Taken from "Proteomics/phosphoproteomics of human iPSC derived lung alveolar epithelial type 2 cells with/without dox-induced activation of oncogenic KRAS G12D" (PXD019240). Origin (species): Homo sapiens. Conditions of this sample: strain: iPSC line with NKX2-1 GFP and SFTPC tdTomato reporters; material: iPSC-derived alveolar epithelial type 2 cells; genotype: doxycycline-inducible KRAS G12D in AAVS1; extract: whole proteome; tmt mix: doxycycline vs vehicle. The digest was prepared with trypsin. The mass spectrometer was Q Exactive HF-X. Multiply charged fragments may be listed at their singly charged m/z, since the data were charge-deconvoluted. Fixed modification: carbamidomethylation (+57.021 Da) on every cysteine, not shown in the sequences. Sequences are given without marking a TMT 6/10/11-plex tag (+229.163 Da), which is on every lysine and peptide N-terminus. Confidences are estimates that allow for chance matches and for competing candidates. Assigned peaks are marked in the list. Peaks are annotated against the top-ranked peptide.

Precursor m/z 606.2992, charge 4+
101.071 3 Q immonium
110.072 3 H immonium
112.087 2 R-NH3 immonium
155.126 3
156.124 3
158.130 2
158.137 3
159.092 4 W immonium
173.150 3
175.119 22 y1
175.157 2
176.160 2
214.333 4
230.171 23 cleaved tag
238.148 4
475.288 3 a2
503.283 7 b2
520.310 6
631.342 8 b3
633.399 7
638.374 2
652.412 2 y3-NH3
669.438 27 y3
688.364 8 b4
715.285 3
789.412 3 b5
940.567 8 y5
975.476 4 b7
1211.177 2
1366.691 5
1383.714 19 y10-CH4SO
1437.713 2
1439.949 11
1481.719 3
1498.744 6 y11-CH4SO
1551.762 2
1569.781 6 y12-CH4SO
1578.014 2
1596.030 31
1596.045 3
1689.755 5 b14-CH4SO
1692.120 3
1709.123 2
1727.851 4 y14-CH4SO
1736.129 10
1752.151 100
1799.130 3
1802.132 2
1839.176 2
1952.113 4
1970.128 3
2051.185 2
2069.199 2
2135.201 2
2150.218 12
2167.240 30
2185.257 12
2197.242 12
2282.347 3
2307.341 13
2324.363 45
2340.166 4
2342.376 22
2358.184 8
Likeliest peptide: SWQGTADGGM[+15.9949]MDRDHKR
Confidence in the match: 0.50
Close rivals: SWQGTADGGMM[+15.9949]DRDHKR, 0.45
The doubt is over which residue is modified.
From protein: Scaffold attachment factor B1 (SAFB, Q15424)
Position in protein: 832-848
Organism: Homo sapiens